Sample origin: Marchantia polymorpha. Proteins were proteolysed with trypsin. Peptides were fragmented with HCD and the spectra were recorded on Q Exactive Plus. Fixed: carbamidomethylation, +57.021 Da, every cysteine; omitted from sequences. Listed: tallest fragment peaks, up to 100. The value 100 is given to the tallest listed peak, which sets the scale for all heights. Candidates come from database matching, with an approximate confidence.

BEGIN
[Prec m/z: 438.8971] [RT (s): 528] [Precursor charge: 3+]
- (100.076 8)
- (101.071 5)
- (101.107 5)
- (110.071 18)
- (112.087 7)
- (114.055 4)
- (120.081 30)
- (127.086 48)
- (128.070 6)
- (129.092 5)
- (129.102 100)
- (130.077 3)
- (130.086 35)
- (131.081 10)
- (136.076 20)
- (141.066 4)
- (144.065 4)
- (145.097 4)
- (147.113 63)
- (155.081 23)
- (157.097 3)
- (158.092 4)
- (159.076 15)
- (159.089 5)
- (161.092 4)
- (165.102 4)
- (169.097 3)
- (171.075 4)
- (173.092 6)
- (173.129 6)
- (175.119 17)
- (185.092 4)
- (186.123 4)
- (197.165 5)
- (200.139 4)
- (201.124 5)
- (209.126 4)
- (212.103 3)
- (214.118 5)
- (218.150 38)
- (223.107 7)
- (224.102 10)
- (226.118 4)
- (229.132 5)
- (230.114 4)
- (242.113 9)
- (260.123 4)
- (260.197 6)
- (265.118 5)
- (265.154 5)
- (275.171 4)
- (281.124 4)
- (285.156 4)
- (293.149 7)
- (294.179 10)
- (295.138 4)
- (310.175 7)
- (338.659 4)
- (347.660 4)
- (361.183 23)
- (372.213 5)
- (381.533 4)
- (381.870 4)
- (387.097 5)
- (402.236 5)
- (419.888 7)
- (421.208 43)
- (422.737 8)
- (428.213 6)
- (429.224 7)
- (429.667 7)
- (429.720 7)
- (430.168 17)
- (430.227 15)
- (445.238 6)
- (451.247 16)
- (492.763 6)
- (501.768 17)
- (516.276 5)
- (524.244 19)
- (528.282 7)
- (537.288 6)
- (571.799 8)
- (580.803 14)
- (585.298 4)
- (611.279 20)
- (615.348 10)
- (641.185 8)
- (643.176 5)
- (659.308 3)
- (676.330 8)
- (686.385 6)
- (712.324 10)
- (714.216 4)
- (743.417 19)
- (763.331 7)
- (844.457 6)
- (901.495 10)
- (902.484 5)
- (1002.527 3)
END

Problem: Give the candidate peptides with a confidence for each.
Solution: GPSATGTGAGRPASK
Certainty: 95%

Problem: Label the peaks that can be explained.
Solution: 147.113 [y1+ +K], 402.236 [y4+ +PAS], 615.348 [y6+ +GR], 686.385 [y7+ +A], 743.417 [y8+ +G], 372.213 [y8++], 844.457 [y9+ +T], 422.737 [y9++], 901.495 [y10+ +G], 451.247 [y10++], 1002.527 [y11+ +T], 501.768 [y11++], 537.288 [y12++ +A], 580.803 [y13++ +S], 419.888 [y14+++ +P], 155.081 [b2+ +GP], 242.113 [b3+ +S], 129.102 [y1-H2O+], 130.086 [y1-NH3+], 492.763 [y11-H2O++], 528.282 [y12-H2O++], 571.799 [y13-H2O++], 224.102 [b3-H2O+], 295.138 [b4-H2O+], 611.279 [b8-H2O+], 127.086 [a2+], 214.118 [a3+], 212.103 [int ATG-H2O], 230.114 [int ATG], 260.123 [int SAT], 101.107 [immonium K], 112.087 [immonium R-NH3]
Probable second peptide in the scan: KSTQASTSYGER/3 at m/z 438.88, with 175.119 [y1+], 361.183 [y3+], 445.238 [b4+], 516.276 [b5+], 524.244 [y4+], 712.324 [y6+]